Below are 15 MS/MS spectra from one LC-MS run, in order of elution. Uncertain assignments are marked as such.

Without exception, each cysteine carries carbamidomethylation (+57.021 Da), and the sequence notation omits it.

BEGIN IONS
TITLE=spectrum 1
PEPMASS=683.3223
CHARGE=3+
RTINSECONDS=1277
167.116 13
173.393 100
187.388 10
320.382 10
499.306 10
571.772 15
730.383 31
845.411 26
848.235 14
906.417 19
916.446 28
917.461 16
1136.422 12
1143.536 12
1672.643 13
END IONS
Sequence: KKDNYPCPEADGSSPQVR
ID confidence: 90%
Alternatives: none close
Monoisotopic mass: 2046.9429 Da
Precursor error: +1.1 ppm
Fragment annotation: 730.383 [y7]; 916.446 [y9]; 845.411 [y8]; 906.417 [b7]; 571.772 [y11++]; 499.306 [y4]

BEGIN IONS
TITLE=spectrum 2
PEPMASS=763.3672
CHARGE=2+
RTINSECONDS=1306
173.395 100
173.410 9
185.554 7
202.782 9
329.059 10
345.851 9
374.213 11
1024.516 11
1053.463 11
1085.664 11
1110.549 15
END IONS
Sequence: ASQESTSYQAVAQR
ID confidence: 60%
Alternatives: none close
Fragment annotation: 1110.549 [y10]; 374.213 [y3]; 1053.463 [b10]

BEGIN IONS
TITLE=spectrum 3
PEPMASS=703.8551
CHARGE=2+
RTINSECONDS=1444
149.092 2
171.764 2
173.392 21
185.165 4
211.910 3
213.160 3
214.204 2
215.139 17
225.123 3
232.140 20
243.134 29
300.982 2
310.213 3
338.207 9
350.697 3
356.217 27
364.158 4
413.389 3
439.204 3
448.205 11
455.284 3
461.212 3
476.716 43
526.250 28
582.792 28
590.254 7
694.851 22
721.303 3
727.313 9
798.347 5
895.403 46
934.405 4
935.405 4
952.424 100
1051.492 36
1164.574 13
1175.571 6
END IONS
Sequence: EILVGPAHENDGR
ID confidence: 99%
Alternatives: none close
Monoisotopic mass: 1405.6950 Da
Precursor error: +0.5 ppm
Fragment annotation: 952.424 [y9]; 895.403 [y8]; 476.716 [y9++]; 1051.492 [y10]; 243.134 [b2]; 582.792 [y11++]; 526.250 [y10++]; 356.217 [b3]; 694.851 [p-H2O++]; 232.140 [y2]; 215.139 [a2]; 1164.574 [y11]; 448.205 [y8++]; 727.313 [y6]; 338.207 [b3-H2O]; 590.254 [y5]; 1175.571 [b11]; 798.347 [y7]; 935.405 [y9-NH3]; 934.405 [y9-H2O]; 364.158 [y6++]; 185.165 [internal LV-CO]; 439.204 [y8-H2O++]; 455.284 [b4]; 461.212 [y4]; 225.123 [b2-H2O]; 213.160 [internal LV]

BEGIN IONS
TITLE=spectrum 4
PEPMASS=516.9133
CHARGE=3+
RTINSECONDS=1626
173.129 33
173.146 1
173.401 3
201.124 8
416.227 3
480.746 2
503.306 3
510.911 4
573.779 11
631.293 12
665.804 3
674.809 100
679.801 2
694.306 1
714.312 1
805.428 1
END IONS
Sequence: SLSDDAEAAADATRR
ID confidence: 90%
Alternatives: none close
Monoisotopic mass: 1547.7176 Da
Precursor error: +0.3 ppm
Fragment annotation: 674.809 [y13++]; 173.129 [a2]; 631.293 [y12++]; 573.779 [y11++]; 201.124 [b2]; 510.911 [p-H2O+++]; 416.227 [y8++]; 665.804 [y13-H2O++]; 503.306 [y4]; 480.746 [y9++]

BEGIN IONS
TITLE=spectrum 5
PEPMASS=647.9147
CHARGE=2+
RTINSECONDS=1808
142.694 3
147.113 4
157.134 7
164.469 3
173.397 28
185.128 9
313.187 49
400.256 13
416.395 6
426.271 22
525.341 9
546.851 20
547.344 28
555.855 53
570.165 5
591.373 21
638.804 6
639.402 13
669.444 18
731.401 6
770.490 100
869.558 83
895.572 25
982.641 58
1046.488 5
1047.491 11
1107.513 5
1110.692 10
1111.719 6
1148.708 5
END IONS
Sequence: LAQLVTIRPGVK
ID confidence: 99%
Alternatives: none close
Monoisotopic mass: 1293.8133 Da
Precursor error: +1.2 ppm
Fragment annotation: 770.490 [y7]; 869.558 [y8]; 982.641 [y9]; 555.855 [y10++]; 313.187 [b3]; 547.344 [y10-NH3++]; 895.572 [b8]; 426.271 [b4]; 591.373 [y11++]; 546.851 [y10-H2O++]; 669.444 [y6]; 639.402 [p-NH3++]; 400.256 [y4]; 1110.692 [y10]; 525.341 [b5]; 185.128 [b2]; 157.134 [a2]; 1148.708 [b11]; 147.113 [y1]

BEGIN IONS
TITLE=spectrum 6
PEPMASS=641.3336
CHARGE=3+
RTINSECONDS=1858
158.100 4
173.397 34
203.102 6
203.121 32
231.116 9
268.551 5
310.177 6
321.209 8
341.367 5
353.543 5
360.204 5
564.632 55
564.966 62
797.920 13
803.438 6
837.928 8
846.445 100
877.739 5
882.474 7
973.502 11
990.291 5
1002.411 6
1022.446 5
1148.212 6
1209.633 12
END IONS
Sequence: MVPGQTVHVYGQTLTYK
ID confidence: 90%
Alternatives: none close
Monoisotopic mass: 1920.9768 Da
Precursor error: +1.1 ppm
Fragment annotation: 846.445 [y15++]; 564.966 [y15+++ isotope]; 564.632 [y15+++]; 203.121 [a2]; 797.920 [y14++]; 1209.633 [y10]; 973.502 [y8]; 231.116 [b2]; 837.928 [y15-NH3++]; 310.177 [y2]

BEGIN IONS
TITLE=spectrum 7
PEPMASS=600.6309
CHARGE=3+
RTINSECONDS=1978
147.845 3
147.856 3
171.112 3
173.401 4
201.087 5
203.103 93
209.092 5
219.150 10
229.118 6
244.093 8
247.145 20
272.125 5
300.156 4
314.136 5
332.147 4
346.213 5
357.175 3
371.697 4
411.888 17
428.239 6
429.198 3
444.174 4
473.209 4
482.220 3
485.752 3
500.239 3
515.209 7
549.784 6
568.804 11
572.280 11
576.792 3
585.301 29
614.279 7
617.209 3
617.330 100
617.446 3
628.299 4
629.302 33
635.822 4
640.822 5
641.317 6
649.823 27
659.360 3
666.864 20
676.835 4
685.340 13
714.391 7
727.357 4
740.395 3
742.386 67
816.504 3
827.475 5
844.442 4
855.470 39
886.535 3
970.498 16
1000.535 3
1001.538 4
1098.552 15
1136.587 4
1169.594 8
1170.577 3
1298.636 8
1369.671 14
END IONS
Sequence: RGDGSVGLIDQAEAVEPS
ID confidence: 99%
Alternatives: none close
Monoisotopic mass: 1798.8697 Da
Precursor error: +0.6 ppm
Fragment annotation: 203.103 [y2]; 742.386 [b8]; 855.470 [b9]; 629.302 [b7]; 585.301 [b12++]; 649.823 [b13++]; 970.498 [b10]; 1098.552 [b11]; 1369.671 [b14]; 685.340 [b14++]; 572.280 [b6]; 1298.636 [b13]; 1169.594 [b12]; 244.093 [internal DQ]; 714.391 [a8]; 549.784 [b11++]; 229.118 [internal ID]; 428.239 [b9++]; 272.125 [internal AEA]; 640.822 [b13-H2O++]; 201.087 [internal AE]; 827.475 [a9]; 314.136 [y3-H2O]; 371.697 [b8++]; 332.147 [y3]; 444.174 [internal DQAE]; 300.156 [internal EAV]; 473.209 [b5]; 357.175 [internal IDQ]; 171.112 [internal GL]; 576.792 [b12-NH3++]; 485.752 [b10++]; 429.198 [internal EAVE]

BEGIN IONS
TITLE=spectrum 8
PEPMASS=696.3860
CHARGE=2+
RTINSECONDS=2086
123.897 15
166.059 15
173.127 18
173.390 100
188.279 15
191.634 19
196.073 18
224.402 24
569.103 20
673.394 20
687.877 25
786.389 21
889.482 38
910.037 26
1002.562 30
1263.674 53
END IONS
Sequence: KGGFLSEVISAQR
ID confidence: 90%
Alternatives: none close
Monoisotopic mass: 1390.7569 Da
Precursor error: +0.4 ppm
Fragment annotation: 1263.674 [y12]; 889.482 [y8]; 1002.562 [y9]; 687.877 [p-NH3++]; 673.394 [y6]

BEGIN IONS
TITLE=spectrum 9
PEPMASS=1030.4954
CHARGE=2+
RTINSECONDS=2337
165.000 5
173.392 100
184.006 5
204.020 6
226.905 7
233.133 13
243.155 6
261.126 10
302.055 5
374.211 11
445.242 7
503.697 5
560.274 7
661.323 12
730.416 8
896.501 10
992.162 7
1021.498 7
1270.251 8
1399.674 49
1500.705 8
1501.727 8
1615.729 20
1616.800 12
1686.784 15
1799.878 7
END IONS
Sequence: M(+15.99)ILADTPADEEQALEELR
ID confidence: 90%
Alternatives: none close
Monoisotopic mass: 2058.9780 Da
Precursor error: -0.8 ppm
Fragment annotation: 1399.674 [y12]; 1615.729 [y14]; 1686.784 [y15]; 233.133 [a2]; 661.323 [b6]; 374.211 [b3]; 261.126 [b2]; 1500.705 [y13]; 730.416 [y6]; 1799.878 [y16]; 445.242 [b4]; 1021.498 [p-H2O++]; 560.274 [b5]

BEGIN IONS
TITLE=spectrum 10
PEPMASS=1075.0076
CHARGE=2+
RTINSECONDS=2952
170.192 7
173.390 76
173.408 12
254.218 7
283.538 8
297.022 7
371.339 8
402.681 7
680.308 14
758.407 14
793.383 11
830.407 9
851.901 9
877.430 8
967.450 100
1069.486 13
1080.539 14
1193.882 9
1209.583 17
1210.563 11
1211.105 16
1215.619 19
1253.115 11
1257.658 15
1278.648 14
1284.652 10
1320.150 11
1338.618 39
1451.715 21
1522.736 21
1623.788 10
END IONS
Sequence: TGYGFTALEEIPSFGCLMR
ID confidence: 90%
Alternatives: none close
Monoisotopic mass: 2148.0020 Da
Precursor error: -0.6 ppm
Fragment annotation: 967.450 [y8]; 1338.618 [y11]; 1522.736 [y13]; 1451.715 [y12]; 1209.583 [y10]; 1080.539 [y9]; 680.308 [b7-H2O]; 1069.486 [b10]; 793.383 [b8-H2O]; 1623.788 [y14]; 877.430 [y15-NH3++]

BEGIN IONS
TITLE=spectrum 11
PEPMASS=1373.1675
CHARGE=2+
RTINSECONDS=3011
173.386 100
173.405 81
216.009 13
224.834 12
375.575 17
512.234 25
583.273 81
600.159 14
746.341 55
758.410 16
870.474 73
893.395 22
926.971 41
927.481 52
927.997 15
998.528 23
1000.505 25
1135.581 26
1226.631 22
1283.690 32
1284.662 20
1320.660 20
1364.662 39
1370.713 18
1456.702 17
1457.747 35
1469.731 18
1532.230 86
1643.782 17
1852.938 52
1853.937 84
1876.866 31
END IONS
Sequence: (-17.03)-QASELAYFPLWSYAHQPAVELADR
ID confidence: 90%
Alternatives: none close
Monoisotopic mass: 2744.3235 Da
Precursor error: -1.1 ppm
Fragment annotation: 1853.937 [y16 isotope]; 583.273 [b6]; 870.474 [y8]; 746.341 [b7]; 927.481 [y16++ isotope]; 1852.938 [y16]; 926.971 [y16++]; 1364.662 [p-NH3++]; 1135.581 [y10]; 1000.505 [y17++]; 512.234 [b5]; 998.528 [y9]; 893.395 [b8]; 1456.702 [y13]

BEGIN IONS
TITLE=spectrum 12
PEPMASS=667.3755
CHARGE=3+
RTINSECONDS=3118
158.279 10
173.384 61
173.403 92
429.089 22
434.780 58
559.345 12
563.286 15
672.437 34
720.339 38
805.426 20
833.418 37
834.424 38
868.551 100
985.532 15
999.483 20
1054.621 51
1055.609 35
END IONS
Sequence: LWYEGALIGEPVLAELVK
ID confidence: 90%
Alternatives: none close
Monoisotopic mass: 1999.1030 Da
Precursor error: +0.8 ppm
Fragment annotation: 868.551 [y8]; 434.780 [y8++]; 1054.621 [y10]; 834.424 [b7 isotope]; 720.339 [b6]; 833.418 [b7]; 672.437 [y6]; 805.426 [a7]; 985.532 [b9-H2O]; 559.345 [y5]

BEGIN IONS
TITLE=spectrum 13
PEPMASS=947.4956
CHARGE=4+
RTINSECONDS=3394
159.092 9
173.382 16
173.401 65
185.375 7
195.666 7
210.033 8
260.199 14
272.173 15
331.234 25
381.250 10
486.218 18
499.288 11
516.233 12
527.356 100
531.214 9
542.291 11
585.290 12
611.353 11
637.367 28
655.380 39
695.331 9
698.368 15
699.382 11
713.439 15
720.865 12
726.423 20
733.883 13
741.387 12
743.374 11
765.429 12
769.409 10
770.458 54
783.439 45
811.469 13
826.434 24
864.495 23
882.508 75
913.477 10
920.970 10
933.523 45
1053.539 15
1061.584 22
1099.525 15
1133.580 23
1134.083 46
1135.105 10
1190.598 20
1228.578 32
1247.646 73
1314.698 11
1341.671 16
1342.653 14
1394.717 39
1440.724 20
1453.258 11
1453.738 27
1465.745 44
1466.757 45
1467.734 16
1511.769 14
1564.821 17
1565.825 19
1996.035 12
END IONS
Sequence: IAATAAGVAGVPGTTEVLQSADEIVAFGEQYGWPVAIK
ID confidence: 90%
Alternatives: none close
Monoisotopic mass: 3785.9516 Da
Precursor error: +0.4 ppm
Fragment annotation: 527.356 [y5]; 882.508 [b11]; 1247.646 [y11]; 770.458 [y7]; 783.439 [b10]; 933.523 [y8]; 1466.757 [y13 isotope]; 1465.745 [y13]; 655.380 [b8]; 1394.717 [y12]; 637.367 [b8-H2O]; 331.234 [y3]; 864.495 [b11-H2O]; 1061.584 [y9]; 726.423 [b9]; 1565.825 [y14 isotope]; 486.218 [internal PGTTE]; 1564.821 [y14]; 713.439 [y6]; 260.199 [y2]; 765.429 [b10-H2O]; 585.290 [internal PGTTEV]; 499.288 [b6]; 1453.258 [y27++]; 381.250 [internal PVAI]; 159.092 [immonium W]

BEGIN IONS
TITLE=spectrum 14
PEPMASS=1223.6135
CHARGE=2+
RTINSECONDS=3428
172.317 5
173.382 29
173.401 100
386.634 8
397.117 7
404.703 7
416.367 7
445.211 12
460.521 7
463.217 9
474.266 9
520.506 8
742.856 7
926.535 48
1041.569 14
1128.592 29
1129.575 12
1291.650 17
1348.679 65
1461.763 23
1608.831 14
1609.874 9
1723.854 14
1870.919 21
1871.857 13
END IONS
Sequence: FDSLIFDFLGYSDPIEIEAVR
ID confidence: 99%
Alternatives: none close
Monoisotopic mass: 2445.2104 Da
Precursor error: +0.8 ppm
Fragment annotation: 1348.679 [y12]; 926.535 [y8]; 1128.592 [y10]; 1461.763 [y13]; 1870.919 [y16]; 1291.650 [y11]; 1608.831 [y14]; 1723.854 [y15]; 1041.569 [y9]; 445.211 [b4-H2O]; 463.217 [b4]; 474.266 [y4]

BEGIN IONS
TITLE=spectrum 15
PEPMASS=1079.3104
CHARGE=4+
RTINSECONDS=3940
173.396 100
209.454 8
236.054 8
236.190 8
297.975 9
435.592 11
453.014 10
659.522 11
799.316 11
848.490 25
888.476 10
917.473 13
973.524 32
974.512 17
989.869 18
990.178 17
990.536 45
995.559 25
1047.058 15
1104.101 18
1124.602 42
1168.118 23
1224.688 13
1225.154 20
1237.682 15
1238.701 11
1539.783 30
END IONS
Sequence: VDRPDARPGEVLDEILGLFIELGADEEQIEFPVIYASAK
ID confidence: 60%
Alternatives: none close
Fragment annotation: 1124.602 [y10]; 973.524 [b18++]; 848.490 [y8]; 995.559 [y9]; 1168.118 [b21++]; 1047.058 [b19++]; 1237.682 [y11]; 888.476 [b16++]

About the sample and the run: Species sampled: Ferrimicrobium acidiphilum DSM 19497. Conditions of this sample: run type: fraction series; strain: DSM 19497; material: cells; fraction: basic reverse phase fraction 03. Proteins were digested with trypsin. Note that the data were acquired on Orbitrap Fusion with HCD fragmentation.